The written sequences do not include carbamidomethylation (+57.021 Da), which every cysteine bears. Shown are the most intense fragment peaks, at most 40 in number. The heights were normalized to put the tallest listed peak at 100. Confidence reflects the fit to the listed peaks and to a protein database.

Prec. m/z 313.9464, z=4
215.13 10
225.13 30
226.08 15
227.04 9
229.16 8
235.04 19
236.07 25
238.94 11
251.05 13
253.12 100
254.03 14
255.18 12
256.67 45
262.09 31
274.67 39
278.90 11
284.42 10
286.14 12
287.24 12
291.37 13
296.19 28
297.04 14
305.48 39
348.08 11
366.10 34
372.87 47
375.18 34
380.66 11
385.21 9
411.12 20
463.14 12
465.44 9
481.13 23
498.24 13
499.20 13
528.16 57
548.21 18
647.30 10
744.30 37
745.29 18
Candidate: IPIGKPVHHVR (very strong, 99%)
PTMs: none
Precursor mass error: +0.1 ppm
Share of listed intensity explained: 26%
Species: Bacillus subtilis
Neutral mass: 1251.756 Da
Order not shown by the fragments: P2-I3, G4-K5, H9-R11
Assigned peaks:
| m/z | ion |
|---|---|
| 372.87 | y6(2+) |
| 274.67 | y4(2+) |
| 744.30 | y6 |
| 296.19 | a3 |
| 411.12 | y3 |
| 745.29 | y6 iso1 |
| 548.21 | y4 |
| 380.66 | y10(3+) |
| 647.30 | y5 |
| 465.44 | y8(2+) |

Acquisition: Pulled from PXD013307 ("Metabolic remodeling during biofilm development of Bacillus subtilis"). This one is from Bacillus subtilis subsp. subtilis NCIB 3610 = ATCC 6051 = DSM 10. Sample details: strain: NCIB 3610; material: pellicle biofilm cells; time: 32 h. Protease used: trypsin. Frag. method: HCD. The fragment scans are low resolution (about ±0.5 m/z).